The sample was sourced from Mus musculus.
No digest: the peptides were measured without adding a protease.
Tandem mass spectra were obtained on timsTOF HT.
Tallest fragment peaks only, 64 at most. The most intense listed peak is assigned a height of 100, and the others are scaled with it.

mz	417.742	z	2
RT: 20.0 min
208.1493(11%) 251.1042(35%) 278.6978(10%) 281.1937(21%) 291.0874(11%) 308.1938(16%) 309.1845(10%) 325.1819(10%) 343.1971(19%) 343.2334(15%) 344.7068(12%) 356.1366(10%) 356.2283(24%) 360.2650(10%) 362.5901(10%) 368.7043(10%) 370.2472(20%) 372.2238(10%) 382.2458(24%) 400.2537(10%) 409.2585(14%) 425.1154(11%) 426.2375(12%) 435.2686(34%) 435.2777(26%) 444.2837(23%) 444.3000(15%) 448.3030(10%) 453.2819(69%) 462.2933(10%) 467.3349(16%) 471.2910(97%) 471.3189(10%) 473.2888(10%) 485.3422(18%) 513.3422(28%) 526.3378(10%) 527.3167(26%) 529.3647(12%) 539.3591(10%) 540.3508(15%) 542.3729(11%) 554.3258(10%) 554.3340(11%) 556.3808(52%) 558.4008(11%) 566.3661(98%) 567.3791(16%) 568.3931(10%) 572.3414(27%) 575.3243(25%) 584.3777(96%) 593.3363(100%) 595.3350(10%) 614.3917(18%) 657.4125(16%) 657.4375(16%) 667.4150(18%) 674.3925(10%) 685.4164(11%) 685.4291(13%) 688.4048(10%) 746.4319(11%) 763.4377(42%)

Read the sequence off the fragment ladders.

Given a precursor m/z of 417.742 and a charge of 2+, the neutral mass equals 833.469 Da.

y ladder, starting at 19.018 for water plus a proton, read from the C-terminus:
y2 251.1042: +232.0864 = a gap consistent with M + T
y(n) 593.3363: +342.2321 = an unresolved gap
y(n) 763.4377: +170.1014 = a gap consistent with A + V, or G + L/I
Gap from the last y ion to MH+: 71.04 = A

From the N-terminus, the b series, with one proton (1.007) as its origin:
b(n) 370.2472: +369.2399 = an unresolved gap
b(n) 471.2910: +101.0438 = T
b(n) 584.3777: +113.0867 = L/I
b(n) 685.4291: +101.0514 = T
Step from the last b ion to MH+ less water: 131.04 = M

Given the precursor mass, the b ion at 370.2472 and the y ion at 593.3363 break bonds that are 128.10 apart: K

So far the sequence reads A{170.1014}KTLTM, with masses in place of the unread parts. Read L as L or I.

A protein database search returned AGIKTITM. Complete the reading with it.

GI accounts for the 170.1014 gap (calc. 170.106).
The peptide's calculated mass is 833.468 Da.

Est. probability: 0.99
Peak labels: 251.10 [y2+] | 593.34 [y5+] | 763.44 [y7+] | 370.25 [b4+] | 471.29 [b5+] | 584.38 [b6+] | 685.43 [b7+] | 575.32 [y5-H2O+] | 688.40 [y6-H2O+] | 344.71 [y6-H2O++] | 453.28 [b5-H2O+] | 566.37 [b6-H2O+] | 667.42 [b7-H2O+] | 556.38 [a6+] | 343.23 [int(IKT)] | 400.25 [int(GIKT)] | 444.28 [int(KTIT)]